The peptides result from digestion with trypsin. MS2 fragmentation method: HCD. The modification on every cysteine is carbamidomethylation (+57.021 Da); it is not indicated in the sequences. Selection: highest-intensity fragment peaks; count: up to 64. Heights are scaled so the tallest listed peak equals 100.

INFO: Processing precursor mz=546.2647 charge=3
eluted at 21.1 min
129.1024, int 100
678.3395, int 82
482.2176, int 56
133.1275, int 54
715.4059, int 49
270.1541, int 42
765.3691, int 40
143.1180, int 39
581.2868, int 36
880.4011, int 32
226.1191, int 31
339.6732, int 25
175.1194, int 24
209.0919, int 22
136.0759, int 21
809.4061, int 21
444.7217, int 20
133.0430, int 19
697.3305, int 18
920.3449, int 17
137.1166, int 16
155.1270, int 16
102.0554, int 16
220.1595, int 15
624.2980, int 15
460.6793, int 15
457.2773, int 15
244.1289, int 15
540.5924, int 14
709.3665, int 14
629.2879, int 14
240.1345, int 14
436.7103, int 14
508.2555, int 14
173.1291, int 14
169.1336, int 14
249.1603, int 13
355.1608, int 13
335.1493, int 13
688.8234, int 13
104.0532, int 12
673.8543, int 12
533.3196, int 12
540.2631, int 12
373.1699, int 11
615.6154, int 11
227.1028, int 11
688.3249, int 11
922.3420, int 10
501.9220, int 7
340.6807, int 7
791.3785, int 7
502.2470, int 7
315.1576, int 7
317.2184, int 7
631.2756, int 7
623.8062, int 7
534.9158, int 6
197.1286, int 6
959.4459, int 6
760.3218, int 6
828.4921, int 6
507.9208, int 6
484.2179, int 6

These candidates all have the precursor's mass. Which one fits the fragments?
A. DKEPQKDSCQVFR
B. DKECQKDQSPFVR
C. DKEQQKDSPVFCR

The answer is C.

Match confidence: 99%
Ions assigned:
102.0554  imm E
133.0430  imm C(cam)
169.1336  int. PV-CO
175.1194  y1
197.1286  int. PV
226.1191  b2-H2O
227.1028  b2-NH3
244.1289  b2
335.1493  y2
339.6732  y5++
355.1608  b3-H2O
373.1699  b3
436.7103  b7++
482.2176  y3
507.9208  y12+++
540.2631  prec-H2O+++
540.5924  prec-NH3+++
581.2868  y4
623.8062  y10-H2O++
624.2980  y10-NH3++
629.2879  b5
678.3395  y5
688.3249  y11-H2O++
688.8234  y11-NH3++
697.3305  y11++
765.3691  y6
880.4011  y7
959.4459  b8